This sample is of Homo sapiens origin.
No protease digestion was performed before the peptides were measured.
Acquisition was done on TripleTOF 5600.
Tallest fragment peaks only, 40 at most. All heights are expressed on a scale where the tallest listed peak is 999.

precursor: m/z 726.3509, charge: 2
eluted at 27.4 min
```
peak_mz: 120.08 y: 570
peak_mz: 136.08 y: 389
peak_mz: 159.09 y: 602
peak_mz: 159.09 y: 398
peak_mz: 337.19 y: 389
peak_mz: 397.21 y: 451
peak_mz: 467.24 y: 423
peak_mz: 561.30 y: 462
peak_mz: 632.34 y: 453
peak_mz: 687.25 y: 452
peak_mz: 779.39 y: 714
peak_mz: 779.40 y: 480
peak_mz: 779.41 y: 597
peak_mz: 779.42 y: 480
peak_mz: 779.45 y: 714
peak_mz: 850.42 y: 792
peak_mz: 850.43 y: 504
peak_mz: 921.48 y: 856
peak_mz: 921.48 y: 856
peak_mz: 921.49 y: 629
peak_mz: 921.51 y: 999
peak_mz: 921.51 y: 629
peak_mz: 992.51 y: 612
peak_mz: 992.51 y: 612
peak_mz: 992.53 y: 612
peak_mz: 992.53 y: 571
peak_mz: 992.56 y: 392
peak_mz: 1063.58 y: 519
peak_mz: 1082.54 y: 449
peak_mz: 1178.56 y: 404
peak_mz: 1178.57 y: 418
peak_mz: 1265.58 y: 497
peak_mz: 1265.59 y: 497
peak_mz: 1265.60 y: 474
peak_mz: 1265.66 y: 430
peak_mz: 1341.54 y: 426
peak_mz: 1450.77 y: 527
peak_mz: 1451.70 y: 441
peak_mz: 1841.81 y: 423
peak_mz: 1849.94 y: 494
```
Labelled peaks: {"921.48": "y9", "992.51": "y10", "779.41": "y7", "120.08": "imm. F", "850.43": "y8", "1265.60": "y13", "561.30": "y5", "632.34": "y6", "1451.70": "parent", "1178.57": "y12", "159.09": "imm. W"}
Sequence: WSDAAAAFAGLSRE
Reliability: confident
Modified residues: none; Elemental formula: C64H94N18O21; Intensity explained: 27%; Backbone bonds with an ion: 8 of 13; Protein match: L-amino-acid oxidase (IL4I1, Q96RQ9); Protein's organism: Homo sapiens; Neutral mass: 1450.687 Da; Residues whose order the peaks leave open: D3-A4, G10-E14